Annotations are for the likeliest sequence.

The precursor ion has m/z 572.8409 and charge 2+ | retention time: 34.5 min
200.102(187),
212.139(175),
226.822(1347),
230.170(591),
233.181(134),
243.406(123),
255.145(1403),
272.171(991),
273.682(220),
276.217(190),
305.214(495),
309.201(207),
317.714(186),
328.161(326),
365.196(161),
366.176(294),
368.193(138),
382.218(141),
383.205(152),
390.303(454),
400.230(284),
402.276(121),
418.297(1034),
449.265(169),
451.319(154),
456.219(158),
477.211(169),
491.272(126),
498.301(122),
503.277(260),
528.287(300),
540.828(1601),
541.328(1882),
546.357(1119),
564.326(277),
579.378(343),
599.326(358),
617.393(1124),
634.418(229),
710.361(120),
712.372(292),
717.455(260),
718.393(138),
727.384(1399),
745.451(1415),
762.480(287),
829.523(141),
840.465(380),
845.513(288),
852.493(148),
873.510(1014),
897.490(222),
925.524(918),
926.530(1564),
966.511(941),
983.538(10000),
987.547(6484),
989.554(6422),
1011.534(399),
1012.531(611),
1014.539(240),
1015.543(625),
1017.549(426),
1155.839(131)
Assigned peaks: 745.451 [b4], 255.145 [y2-NH3], 727.384 [y6], 617.393 [b3], 546.357 [b2], 418.297 [b1], 873.510 [b5], 272.171 [y2], 305.214 [whole tag], 390.303 [a1], 599.326 [y5], 328.161 [int. QAQ], 528.287 [y4], 845.513 [a5], 400.230 [y3], 564.326 [precursor-NH3++], 717.455 [a4], 456.219 [int. QAQQ], 383.205 [y3-NH3], 382.218 [y3-H2O], 710.361 [y6-NH3]
Best match: [TMTpro]-LQAQQPR
Est. probability: 99%
Also possible: -
PTMs: a TMTpro tag on the N-terminus
Monoisotopic mass: 1143.6685 Da
Cleavages seen: 5 of 6
Organism: Bdellovibrio bacteriovorus
Observed mass: 1143.667 Da
Residues whose order the peaks leave open: P6-R7

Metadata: This sample is of Bdellovibrio bacteriovorus HD100 origin. Conditions of this sample: strain: HD100 and K-12 MG1655; material: cell pellet; genotype: wild type; medium: Ca/HEPES buffer. Proteolysis was carried out with trypsin. Instrument used: Orbitrap Fusion Lumos.